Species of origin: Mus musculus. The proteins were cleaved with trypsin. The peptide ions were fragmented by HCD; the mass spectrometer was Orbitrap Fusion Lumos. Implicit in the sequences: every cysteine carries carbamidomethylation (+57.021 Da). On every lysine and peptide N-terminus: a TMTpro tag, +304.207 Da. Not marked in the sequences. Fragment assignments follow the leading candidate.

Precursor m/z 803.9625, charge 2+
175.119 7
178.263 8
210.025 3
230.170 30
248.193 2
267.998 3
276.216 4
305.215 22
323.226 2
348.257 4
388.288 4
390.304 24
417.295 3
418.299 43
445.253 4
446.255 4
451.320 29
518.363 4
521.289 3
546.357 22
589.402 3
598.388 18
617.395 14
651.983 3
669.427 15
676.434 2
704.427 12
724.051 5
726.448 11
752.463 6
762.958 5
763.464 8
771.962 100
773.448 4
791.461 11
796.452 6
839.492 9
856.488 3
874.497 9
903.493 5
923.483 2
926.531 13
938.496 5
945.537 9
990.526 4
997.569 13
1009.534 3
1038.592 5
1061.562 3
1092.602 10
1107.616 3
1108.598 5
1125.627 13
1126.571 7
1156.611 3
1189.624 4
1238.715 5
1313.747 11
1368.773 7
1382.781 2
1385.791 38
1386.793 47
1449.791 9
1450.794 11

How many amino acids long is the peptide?
9 residues long.

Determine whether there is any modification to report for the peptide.
Yes, oxidation on M6.

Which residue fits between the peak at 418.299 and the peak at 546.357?
A residue mass of 128.059, that of glutamine (Q), matches the observed gap of 128.058.

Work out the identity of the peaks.
ion	m/z
y1 +K	451.320
y2 +F	598.388
y3 +A	669.427
y5 +SM[Oxidation]	903.493
y6 +S	990.526
y7 +A	1061.562
y8 +Q	1189.624
b1 +I	418.299
b2 +Q	546.357
b3 +A	617.395
b4 +S	704.427
b5 +S	791.461
b6 +M[Oxidation]	938.496
b7 +A	1009.534
y4-CH4SO	752.463
y5-CH4SO	839.492
y6-CH4SO	926.531
y7-CH4SO	997.569
y8-CH4SO	1125.627
b5-H2O	773.448
b6-CH4SO	874.497
b7-CH4SO	945.537
b8-CH4SO	1092.602
a1	390.304
a2	518.363
a3	589.402
a4	676.434
a5	763.464
precursor-CH4SO 2+	771.962
whole tag	305.215

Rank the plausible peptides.
IQASSM[Oxidation]AFK (confidence 0.99)

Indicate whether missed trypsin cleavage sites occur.
Missed sites: 0.

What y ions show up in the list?
y1, y2, y3, y5, y6, y7 and y8.

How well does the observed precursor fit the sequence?
By calculation the m/z is 803.9596, which means an error of +3.7 ppm.